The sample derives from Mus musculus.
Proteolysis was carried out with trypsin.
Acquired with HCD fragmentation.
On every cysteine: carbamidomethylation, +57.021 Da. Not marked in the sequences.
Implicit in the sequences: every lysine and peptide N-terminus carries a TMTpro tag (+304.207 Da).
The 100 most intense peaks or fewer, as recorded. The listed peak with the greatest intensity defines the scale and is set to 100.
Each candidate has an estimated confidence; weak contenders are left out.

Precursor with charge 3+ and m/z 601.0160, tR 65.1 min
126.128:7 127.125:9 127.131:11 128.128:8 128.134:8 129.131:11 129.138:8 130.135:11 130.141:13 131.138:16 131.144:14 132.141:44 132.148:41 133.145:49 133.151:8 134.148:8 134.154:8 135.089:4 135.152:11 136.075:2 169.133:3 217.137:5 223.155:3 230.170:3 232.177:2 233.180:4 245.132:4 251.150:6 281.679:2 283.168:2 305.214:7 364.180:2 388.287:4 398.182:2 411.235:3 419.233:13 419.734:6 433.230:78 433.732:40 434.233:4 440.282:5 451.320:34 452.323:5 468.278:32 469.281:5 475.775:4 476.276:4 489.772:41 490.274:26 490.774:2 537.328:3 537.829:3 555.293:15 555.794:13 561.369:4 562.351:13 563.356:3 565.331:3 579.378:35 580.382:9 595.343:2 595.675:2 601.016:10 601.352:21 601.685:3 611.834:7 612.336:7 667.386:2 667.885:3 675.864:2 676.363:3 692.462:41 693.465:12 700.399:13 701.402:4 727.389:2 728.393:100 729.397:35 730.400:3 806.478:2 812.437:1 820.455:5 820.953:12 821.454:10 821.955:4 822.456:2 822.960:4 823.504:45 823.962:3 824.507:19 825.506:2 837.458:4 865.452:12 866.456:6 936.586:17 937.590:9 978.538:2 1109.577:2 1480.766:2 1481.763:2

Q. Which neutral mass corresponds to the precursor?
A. It is 1800.026 Da, since (m/z − 1.00728) × 3 gives that value.

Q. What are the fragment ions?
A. 126.128 is reporter | 127.125 is reporter | 127.131 is reporter | 128.128 is reporter | 128.134 is reporter | 129.131 is reporter | 129.138 is reporter | 130.135 is reporter | 130.141 is reporter | 131.138 is reporter | 131.144 is reporter | 132.141 is reporter | 132.148 is reporter | 133.145 is reporter | 133.151 is reporter | 134.148 is reporter | 134.154 is reporter | 135.152 is reporter | 136.075 is immonium Y | 217.137 is internal LM-CO | 223.155 is internal HL-CO | 245.132 is internal LM | 251.150 is internal HL | 281.679 is y2-NH3++ | 305.214 is cleaved tag | 398.182 is internal PYH | 433.230 is b4++ | 433.732 is b4++ 13C | 434.233 is b4++ 13C2 | 440.282 is a1+ | 451.320 is y1+ | 452.323 is y1+ 13C | 468.278 is b1+ | 469.281 is b1+ 13C | 489.772 is b5++ | 490.274 is b5++ 13C | 490.774 is b5++ 13C2 | 537.328 is y6++ | 537.829 is y6++ 13C | 555.293 is b6++ | 555.794 is b6++ 13C | 561.369 is y2-H2O+ | 562.351 is y2-NH3+ | 563.356 is y2-NH3+ 13C | 565.331 is b2+ | 579.378 is y2+ | 580.382 is y2+ 13C | 595.343 is parent-NH3+++ | 595.675 is parent-NH3+++ 13C | 601.016 is parent+++ | 601.352 is parent+++ 13C | 601.685 is parent+++ 13C2 | 611.834 is b7++ | 612.336 is b7++ 13C | 667.386 is y8++ | 675.864 is b8++ | 676.363 is b8++ 13C | 692.462 is y3+ | 693.465 is y3+ 13C | 700.399 is a3+ | 701.402 is a3+ 13C | 728.393 is b3+ | 729.397 is b3+ 13C | 730.400 is b3+ 13C2 | 806.478 is y4-NH3+ | 823.504 is y4+ | 824.507 is y4+ 13C | 825.506 is y4+ 13C2 | 837.458 is a4+ | 865.452 is b4+ | 866.456 is b4+ 13C | 936.586 is y5+ | 937.590 is y5+ 13C | 978.538 is b5+ | 1109.577 is b6+

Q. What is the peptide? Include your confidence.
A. YPYHLMLQK, 99%

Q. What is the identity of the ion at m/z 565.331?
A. The peak at m/z 565.331 belongs to b2+, i.e. the first 2 residues (YP), charge 1+.